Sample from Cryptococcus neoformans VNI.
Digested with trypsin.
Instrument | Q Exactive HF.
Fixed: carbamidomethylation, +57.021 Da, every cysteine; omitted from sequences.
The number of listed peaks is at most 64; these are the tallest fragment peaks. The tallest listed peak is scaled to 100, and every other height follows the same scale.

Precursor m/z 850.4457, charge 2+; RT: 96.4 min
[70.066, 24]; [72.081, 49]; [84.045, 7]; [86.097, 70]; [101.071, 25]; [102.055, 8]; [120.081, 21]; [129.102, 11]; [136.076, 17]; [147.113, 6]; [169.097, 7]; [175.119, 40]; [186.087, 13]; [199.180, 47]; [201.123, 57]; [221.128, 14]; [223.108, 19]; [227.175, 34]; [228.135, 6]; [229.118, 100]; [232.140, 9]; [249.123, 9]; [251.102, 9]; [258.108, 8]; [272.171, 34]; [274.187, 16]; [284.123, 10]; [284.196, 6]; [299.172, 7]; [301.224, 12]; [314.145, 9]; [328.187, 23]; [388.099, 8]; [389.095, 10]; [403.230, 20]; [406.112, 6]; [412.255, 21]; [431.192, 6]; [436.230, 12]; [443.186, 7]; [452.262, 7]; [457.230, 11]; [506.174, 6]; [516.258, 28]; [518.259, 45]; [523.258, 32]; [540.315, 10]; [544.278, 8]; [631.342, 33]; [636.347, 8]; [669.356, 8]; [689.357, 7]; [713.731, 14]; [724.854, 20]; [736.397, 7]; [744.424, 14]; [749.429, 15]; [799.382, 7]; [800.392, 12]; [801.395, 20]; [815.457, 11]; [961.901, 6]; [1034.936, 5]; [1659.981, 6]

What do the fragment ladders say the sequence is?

Neutral mass 1698.877 Da (precursor m/z 850.4457, 2+).

Here is the y series, read from the C-terminus and starting from water plus a proton (19.018):
y1 175.119: +156.101 = R
y2 274.187: +99.068 = V
y3 403.230: +129.043 = E
y4 518.259: +115.029 = D
y5 631.342: +113.083 = L/I
y6 744.424: +113.082 = L/I
y7 815.457: +71.033 = A
The whole peptide (MH+) lies 884.43 above the last y ion, matching an open gap

b series, N-terminal end first, starting from the mass of a proton (1.007):
b2 227.175: +226.168 = a gap consistent with L/I + L/I
b3 284.196: +57.021 = G
b4 412.255: +128.059 = Q
b5 540.315: +128.060 = Q
b6 669.356: +129.041 = E

The complement of y 815.457 lies 216.08 from b 669.356: a mass that would fit D + T, or E + S

Combined: (226.168 Da)GQQE(216.08 Da)ALLDEVR. These steps give only the mass of each gap. I and L are not distinguished.

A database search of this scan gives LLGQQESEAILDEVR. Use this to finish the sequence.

226.168: LL, 226.168 by calculation
216.08: SE, 216.075 by calculation
Calculated mass 1698.879 Da; observed 1698.877 Da.

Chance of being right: 99%
Annotation: 72.081 is imm(V), 84.045 is imm(E-18), 86.097 is imm(L/I), 101.071 is imm(Q), 102.055 is imm(E), 175.119 is y1, 199.180 is a2, 227.175 is b2, 274.187 is y2, 284.196 is b3, 299.172 is internal LGQ, 314.145 is internal GQQ, 403.230 is y3, 412.255 is b4, 443.186 is internal GQQE, 457.230 is internal LDEV, 518.259 is y4, 540.315 is b5, 631.342 is y5, 669.356 is b6, 744.424 is y6, 815.457 is y7